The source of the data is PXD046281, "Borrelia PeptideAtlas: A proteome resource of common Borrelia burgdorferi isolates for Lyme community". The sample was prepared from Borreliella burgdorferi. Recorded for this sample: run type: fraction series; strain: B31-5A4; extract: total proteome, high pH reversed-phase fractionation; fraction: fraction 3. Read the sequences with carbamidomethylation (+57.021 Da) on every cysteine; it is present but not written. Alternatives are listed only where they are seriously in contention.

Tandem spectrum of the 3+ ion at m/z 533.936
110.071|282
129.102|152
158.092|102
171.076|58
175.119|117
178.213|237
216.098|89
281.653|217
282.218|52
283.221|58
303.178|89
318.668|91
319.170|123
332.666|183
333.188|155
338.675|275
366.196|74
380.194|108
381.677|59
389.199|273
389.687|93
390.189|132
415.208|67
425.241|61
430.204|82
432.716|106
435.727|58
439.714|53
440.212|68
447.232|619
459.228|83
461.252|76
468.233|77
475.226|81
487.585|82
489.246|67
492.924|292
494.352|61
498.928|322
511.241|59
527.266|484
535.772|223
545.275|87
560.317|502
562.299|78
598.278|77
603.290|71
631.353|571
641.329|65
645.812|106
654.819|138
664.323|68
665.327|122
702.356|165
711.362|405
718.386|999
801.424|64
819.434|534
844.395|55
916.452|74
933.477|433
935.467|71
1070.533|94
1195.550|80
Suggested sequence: [Acetyl]-M[Oxidation]IINHNTSAINASR (confidence 99%)
Modifications: acetylation on the N-terminus and oxidation on M1 | Calculated monoisotopic mass: 1598.7835 Da | Explained intensity: 45% | Order not fixed by the main ion series: M1-N4, A12-S13
Annotated peaks:
718.39,y7
447.23,y4
631.35,y6
819.43,y8
560.32,y5
933.48,y9
110.07,immonium H
535.77,y10 2+
333.19,y3
175.12,y1
158.09,y1-NH3
1070.53,y10
216.10,internal NT
430.20,y4-NH3
916.45,y9-NH3
801.42,y8-H2O